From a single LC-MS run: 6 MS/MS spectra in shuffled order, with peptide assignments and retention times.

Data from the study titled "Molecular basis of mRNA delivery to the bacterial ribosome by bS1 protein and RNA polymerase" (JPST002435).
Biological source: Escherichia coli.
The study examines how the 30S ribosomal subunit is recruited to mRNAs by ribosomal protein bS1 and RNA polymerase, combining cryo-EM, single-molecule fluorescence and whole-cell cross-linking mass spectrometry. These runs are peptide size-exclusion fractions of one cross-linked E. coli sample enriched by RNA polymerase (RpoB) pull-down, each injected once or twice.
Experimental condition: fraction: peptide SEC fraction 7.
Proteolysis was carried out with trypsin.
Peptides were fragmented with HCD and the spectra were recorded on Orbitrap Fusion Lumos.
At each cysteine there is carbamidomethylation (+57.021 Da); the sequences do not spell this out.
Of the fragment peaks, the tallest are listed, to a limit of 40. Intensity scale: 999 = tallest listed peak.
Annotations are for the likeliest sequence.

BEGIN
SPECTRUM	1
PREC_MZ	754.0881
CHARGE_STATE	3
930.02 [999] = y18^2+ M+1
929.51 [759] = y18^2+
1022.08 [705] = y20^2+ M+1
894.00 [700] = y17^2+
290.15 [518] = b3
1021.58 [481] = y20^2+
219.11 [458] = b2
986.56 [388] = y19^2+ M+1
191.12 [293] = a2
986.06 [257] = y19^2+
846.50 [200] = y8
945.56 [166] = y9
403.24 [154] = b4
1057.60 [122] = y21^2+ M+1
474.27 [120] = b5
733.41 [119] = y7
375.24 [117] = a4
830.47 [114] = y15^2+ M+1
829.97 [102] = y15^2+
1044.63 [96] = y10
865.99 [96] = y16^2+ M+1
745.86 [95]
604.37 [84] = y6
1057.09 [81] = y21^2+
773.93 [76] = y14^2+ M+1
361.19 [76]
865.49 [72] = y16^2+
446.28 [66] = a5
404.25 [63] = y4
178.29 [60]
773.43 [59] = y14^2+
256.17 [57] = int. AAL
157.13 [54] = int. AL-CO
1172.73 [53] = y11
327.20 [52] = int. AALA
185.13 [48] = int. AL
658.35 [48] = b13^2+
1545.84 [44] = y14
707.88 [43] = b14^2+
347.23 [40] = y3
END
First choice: FAALAGAIDEEKVVLESLGSIK
Confidence: very strong
Eluted at 84.3 min

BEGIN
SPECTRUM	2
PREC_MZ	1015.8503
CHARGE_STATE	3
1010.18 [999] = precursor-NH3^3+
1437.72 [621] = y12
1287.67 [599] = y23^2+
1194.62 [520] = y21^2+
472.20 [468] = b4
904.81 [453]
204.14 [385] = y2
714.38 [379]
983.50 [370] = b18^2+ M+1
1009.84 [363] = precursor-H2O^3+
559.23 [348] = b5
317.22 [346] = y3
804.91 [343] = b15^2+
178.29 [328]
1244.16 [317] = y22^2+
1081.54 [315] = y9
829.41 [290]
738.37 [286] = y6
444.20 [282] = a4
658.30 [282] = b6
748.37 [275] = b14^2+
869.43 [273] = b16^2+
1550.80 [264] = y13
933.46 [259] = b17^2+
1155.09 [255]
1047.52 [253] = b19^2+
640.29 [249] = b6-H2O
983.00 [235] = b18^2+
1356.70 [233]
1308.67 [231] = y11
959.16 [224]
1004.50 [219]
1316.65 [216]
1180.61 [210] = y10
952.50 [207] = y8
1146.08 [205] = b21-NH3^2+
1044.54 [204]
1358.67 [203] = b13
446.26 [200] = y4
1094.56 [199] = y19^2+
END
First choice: GNYHSVSITINATHIEQVETLYEELGK
Confidence: very strong
Eluted at 65.4 min

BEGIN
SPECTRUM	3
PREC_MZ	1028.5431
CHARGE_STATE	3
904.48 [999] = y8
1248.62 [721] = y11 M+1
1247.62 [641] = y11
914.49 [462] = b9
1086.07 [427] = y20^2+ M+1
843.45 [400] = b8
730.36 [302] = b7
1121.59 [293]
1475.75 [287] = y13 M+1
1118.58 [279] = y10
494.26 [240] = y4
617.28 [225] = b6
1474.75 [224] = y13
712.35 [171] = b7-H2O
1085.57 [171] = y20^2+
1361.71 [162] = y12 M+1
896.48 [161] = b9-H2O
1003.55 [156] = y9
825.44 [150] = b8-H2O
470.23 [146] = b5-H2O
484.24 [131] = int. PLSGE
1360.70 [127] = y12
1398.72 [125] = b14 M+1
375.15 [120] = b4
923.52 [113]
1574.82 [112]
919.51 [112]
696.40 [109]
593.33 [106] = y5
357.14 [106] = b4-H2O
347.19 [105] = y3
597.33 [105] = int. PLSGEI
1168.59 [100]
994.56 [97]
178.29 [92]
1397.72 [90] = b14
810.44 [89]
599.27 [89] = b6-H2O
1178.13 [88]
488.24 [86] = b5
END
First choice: DTGTIEIIAPLSGEIVNIEDVPDVVFAEK
Confidence: very strong
Eluted at 100.0 min

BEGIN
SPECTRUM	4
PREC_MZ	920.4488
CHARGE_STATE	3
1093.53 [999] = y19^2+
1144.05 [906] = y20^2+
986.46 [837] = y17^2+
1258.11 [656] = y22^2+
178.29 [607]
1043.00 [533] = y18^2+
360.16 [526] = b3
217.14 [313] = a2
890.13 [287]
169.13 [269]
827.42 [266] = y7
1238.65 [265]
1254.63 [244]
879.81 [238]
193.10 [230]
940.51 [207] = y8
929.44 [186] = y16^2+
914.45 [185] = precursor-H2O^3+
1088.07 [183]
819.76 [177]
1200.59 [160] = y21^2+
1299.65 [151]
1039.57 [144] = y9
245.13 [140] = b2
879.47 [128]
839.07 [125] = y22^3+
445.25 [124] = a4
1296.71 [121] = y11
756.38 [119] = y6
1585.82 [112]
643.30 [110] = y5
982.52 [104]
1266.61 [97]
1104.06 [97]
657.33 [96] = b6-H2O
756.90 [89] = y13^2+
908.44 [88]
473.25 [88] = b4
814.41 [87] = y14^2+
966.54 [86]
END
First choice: LMDLTTLNDDDTDEKVIALCHQAK
Confidence: very strong
Eluted at 51.9 min

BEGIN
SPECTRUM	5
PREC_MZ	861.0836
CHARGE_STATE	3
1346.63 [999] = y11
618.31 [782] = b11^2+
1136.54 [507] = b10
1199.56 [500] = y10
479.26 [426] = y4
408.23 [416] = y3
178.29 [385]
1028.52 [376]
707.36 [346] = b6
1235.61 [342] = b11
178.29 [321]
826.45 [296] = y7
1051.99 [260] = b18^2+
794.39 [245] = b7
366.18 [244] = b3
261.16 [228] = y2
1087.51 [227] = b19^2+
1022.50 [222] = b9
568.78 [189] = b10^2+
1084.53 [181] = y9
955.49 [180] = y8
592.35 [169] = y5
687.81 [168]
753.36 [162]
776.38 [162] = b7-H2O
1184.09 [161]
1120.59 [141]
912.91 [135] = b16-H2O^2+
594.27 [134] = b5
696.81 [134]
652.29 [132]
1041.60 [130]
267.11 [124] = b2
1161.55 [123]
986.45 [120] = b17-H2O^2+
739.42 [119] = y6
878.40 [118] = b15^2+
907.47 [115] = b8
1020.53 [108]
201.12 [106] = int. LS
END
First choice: HEVPMLSLDNVFDEESFLAFNK
Confidence: very strong
Eluted at 88.0 min

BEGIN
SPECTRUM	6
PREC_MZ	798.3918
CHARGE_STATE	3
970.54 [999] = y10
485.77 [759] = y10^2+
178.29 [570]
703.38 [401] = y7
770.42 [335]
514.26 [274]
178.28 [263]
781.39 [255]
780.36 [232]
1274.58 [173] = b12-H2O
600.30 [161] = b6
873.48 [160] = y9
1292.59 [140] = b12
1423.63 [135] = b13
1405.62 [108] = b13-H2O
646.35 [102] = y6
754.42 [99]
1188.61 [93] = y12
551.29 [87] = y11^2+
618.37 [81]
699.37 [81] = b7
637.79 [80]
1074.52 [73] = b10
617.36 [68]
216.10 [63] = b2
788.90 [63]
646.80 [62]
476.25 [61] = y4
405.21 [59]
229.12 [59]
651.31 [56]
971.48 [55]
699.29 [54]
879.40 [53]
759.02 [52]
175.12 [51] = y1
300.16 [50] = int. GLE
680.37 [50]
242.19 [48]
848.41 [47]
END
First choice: TNAVDVVLM(+15.99)DMSMPGIGGLEATR
Confidence: strong
Other possibilities: TNAVDVVLMDM(+15.99)SMPGIGGLEATR (very weak)
Same sequence; the site is what is uncertain.
Eluted at 92.7 min